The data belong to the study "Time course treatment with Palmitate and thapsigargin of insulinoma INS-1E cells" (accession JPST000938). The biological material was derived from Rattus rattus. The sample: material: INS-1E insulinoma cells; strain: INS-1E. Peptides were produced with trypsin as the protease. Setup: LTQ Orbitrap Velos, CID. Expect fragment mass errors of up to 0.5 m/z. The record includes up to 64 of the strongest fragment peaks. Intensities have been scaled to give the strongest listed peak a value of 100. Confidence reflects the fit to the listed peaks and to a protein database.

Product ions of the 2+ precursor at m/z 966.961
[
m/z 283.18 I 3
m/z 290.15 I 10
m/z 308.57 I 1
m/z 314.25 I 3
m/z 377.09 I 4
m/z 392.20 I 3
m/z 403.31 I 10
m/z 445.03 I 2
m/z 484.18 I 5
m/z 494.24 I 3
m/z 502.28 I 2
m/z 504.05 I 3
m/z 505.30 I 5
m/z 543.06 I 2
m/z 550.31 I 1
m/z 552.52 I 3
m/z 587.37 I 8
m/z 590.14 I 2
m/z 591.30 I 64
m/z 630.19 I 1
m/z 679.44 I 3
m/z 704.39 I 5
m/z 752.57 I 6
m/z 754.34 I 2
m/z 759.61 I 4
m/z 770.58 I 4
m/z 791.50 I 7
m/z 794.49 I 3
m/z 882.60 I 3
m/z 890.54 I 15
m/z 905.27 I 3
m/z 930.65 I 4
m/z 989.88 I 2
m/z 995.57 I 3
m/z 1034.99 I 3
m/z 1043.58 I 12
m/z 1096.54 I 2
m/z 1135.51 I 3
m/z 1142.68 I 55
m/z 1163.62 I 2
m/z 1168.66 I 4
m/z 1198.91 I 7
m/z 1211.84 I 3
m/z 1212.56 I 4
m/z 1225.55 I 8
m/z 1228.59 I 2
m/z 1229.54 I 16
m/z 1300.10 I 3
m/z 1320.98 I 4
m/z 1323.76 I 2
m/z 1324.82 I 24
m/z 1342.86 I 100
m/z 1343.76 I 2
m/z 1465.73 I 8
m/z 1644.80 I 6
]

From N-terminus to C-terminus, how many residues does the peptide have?
15 residues in total.

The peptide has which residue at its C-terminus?
That is alanine (A).

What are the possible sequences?
[iTRAQ8plex]-YSSQSSVVSLPDC[Carbamidomethyl]EA
Est. probability: 99%

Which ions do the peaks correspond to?
494.24 y4
591.30 y5
704.39 y6
752.57 b4-H2O
770.58 b4
791.50 y7
890.54 y8
1043.58 b7
1142.68 b8
1163.62 y11
1211.84 b9-H2O
1229.54 b9
1324.82 b10-H2O
1342.86 b10
1343.76 b10 isotope
1465.73 y14

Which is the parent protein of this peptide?
MHC class Ib alpha chain (O78087, Rattus norvegicus), residues 277 to 291; number of other genes with the same peptide: 2.

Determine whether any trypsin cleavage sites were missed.
It has none.